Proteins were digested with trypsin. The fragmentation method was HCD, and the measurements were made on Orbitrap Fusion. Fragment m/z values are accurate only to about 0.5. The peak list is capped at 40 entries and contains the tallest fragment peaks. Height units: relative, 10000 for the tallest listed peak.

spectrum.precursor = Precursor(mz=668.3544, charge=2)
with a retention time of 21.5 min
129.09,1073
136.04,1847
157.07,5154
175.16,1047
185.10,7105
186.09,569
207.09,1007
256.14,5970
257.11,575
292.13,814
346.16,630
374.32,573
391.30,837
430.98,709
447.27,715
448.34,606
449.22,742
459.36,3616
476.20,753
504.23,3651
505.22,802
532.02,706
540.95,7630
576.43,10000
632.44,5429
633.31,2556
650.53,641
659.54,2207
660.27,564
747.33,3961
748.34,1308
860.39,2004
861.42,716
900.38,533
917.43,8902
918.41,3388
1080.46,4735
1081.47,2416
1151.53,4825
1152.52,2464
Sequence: ALAYGLDKGTGNR [99%]
Formula: C57H94N18O19; Precursor mass error: -0.0 ppm; Backbone bonds with an ion: 10 of 12; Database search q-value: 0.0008; Neutral mass: 1334.694 Da; Specificity: one end was not made by the enzyme; Order taken from the database: A1-L2, G11-N12
Fragment assignments: 175.16 y1, 346.16 y3, 447.27 y4, 504.23 y5, 632.44 y6, 747.33 y7, 374.32 y7++, 860.39 y8, 430.98 y8++, 917.43 y9, 459.36 y9++, 1080.46 y10, 540.95 y10++, 1151.53 y11, 576.43 y11++, 185.10 b2, 256.14 b3, 476.20 b5, 900.38 y9-NH3, 157.07 a2, 391.30 a4, 659.54 precursor-H2O++, 136.04 imm. Y, 505.22 y5 M+1, 633.31 y6 M+1, 748.34 y7 M+1, 918.41 y9 M+1, 1081.47 y10 M+1, 1152.52 y11 M+1